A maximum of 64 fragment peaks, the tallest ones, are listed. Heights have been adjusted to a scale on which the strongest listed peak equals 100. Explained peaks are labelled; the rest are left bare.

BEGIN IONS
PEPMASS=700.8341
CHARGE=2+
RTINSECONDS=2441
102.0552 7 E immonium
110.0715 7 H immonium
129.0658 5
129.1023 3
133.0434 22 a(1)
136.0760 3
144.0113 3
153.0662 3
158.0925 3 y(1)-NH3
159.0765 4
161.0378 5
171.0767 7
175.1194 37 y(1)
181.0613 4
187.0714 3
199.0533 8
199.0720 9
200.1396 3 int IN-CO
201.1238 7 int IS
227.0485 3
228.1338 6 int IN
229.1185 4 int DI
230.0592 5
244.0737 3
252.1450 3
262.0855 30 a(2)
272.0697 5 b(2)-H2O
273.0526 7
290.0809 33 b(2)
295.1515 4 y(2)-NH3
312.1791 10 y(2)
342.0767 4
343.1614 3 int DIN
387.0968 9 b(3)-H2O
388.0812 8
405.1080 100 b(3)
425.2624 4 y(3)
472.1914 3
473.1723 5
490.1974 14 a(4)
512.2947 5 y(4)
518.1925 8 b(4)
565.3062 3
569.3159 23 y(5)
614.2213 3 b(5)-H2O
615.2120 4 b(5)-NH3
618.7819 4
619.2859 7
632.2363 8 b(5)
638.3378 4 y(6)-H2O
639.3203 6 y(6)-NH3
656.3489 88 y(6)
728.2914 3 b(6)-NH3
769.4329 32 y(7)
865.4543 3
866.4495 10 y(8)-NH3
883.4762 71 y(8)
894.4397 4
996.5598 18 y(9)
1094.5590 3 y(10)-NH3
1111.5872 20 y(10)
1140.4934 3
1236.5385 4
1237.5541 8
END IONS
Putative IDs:
1) C(cam)EDINISGSLHR: 0.99
Modifications: carbamidomethylation on C1; Molecular formula: C56H93N19O21S; Monoisotopic mass: 1399.6514 Da; Precursor mass error: +1.6 ppm; Intensity explained: 82%; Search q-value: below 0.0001; Protein: 60s ribosomal protein L13a, putative (BN1205_085260, B9PT75); Residues: 121-132; Species: Toxoplasma gondii; Stretches of unproven order: C1-E2

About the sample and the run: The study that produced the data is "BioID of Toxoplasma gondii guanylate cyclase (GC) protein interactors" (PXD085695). The sample was obtained from Toxoplasma gondii RH. The sample: strain: RH; material: tachyzoites (purified from human foreskin fibroblasts); treatment: biotin 160 µM; time: 18 h; medium: D10 medium on human foreskin fibroblasts; extract: streptavidin pull-down of biotinylated proteins, on-bead trypsin digest. The protease used was trypsin. Spectrometer: Q Exactive.